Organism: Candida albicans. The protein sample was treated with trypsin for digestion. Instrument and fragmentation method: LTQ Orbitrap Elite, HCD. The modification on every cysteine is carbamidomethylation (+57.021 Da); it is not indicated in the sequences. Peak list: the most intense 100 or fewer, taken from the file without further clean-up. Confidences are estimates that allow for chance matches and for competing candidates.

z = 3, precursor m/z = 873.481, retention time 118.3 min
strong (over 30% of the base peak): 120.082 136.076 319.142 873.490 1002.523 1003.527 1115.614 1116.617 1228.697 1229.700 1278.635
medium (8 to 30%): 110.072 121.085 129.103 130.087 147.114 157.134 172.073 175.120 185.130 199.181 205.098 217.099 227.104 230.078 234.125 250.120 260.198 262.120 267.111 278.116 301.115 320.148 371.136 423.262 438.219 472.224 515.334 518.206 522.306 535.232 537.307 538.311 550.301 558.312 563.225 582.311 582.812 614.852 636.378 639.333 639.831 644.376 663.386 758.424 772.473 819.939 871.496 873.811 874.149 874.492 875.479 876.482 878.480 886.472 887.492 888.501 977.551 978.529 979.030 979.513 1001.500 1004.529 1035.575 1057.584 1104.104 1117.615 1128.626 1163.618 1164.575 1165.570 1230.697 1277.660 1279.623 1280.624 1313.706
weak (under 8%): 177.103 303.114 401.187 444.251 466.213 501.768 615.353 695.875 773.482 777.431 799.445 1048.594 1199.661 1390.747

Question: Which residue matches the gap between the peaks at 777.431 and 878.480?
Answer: Delta = 101.049; match: threonine (T) (residue mass 101.048).

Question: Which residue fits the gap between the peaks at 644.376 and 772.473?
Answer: The gap amounts to 128.097; the matching residue is lysine (K) at residue mass 128.095.

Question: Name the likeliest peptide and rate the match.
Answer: IAVEHLNTVADNILIDDKENLLR (99%)

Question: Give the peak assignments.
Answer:
1002.52,y8
1115.61,y9
1228.70,y10
1229.70,y10 13C
1116.62,y9 13C
1003.53,y8 13C
887.49,y7
185.13,b2
1277.66,b12
772.47,y6
175.12,y1
550.30,b5
110.07,H immonium
644.38,y5
978.53,y17(2+)
582.31,b11(2+)
878.48,b8
663.39,b6
977.55,b9
639.33,b12(2+)
1163.62,b11
522.31,a5
614.85,y10(2+)
515.33,y4
1117.62,y9 13C2
157.13,a2
888.50,y7 13C
1004.53,y8 13C2
1230.70,y10 13C2
301.12,internal ADN
558.31,y9(2+)
639.83,b12(2+) 13C
582.81,b11(2+) 13C
979.51,b18-NH3(2+)
979.03,y17(2+) 13C
444.25,y7(2+)
695.88,b13(2+)
777.43,b7
773.48,y6 13C
615.35,y10(2+) 13C
1390.75,b13
501.77,y8(2+)
1048.59,b10
Apparently also in the isolation window: FGNFNYDSYVNYIK, charge 2, m/z 872.41; its peaks: y1 147.11, b2 205.10, y2 260.20, b3 319.14, y3 423.26, b4 466.21, y4 537.31, y5 636.38, y6 799.45, y7 886.47, y8 1001.50